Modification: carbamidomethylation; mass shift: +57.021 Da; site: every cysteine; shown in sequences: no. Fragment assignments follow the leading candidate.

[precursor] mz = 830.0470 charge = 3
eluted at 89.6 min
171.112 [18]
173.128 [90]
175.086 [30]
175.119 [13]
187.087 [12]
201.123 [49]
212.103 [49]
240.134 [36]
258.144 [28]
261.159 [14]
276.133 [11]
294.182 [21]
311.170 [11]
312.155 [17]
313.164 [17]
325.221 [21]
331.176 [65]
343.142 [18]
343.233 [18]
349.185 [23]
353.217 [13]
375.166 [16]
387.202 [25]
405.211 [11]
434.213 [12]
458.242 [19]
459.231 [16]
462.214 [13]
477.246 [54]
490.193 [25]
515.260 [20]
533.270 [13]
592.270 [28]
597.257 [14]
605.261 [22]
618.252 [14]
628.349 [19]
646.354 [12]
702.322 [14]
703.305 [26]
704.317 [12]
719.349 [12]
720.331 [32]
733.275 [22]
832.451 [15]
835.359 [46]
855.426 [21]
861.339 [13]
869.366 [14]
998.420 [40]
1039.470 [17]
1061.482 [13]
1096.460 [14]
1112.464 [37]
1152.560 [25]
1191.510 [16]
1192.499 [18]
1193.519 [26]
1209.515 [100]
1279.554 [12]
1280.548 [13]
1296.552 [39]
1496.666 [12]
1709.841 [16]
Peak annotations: 349.185: y2 +W[Oxidation]K, 477.246: y4 +GA, 592.270: y5 +D, 720.331: y6 +Q, 835.359: y7 +D, 998.420: y8 +Y, 1112.464: y9 +N, 1209.515: y10 +P, 605.261: y10^2, 1296.552: y11 +S, 1496.666: y13 +SL, 171.112: b2 +IG, 258.144: b3 +S, 646.354: b7, 331.176: y2-18, 459.231: y4-18, 702.322: y6-18, 703.305: y6-17, 1191.510: y10-18, 1192.499: y10-17, 240.134: b3-18, 353.217: b4-18, 628.349: b7-18, 1061.482: b10-18, 173.128: int(SI-28), 201.123: int(SI), 212.103: int(PN), 261.159: int(IF), 276.133: int(FGA), 375.166: int(PNY), 405.211: int(GSIF), 462.214: int(FGAW), 490.193: int(PNYD), 618.252: int(PNYDQ), 733.275: int(PNYDQD)
Match: IGSIFGAWCSLSPNYDQDGAW[Oxidation]K
P(correct): 75%
Observed mass: 2487.119 Da

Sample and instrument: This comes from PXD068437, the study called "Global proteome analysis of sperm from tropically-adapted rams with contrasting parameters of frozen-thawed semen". Organism of origin: Ovis aries. Label-free shotgun proteomics of sperm from tropically adapted hair rams classified as high or low semen freezability based on the loss of post-thaw motility. Each ram contributed two pooled sperm samples, from odd- and even-numbered collection days, each run in technical duplicate. The aim was to find proteins linked to sperm cryotolerance. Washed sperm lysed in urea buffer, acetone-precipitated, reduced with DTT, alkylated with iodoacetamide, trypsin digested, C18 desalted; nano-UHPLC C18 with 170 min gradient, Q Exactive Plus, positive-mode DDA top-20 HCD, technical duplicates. For digestion, trypsin was used. The experiment used Q Exactive Plus as its mass spectrometer.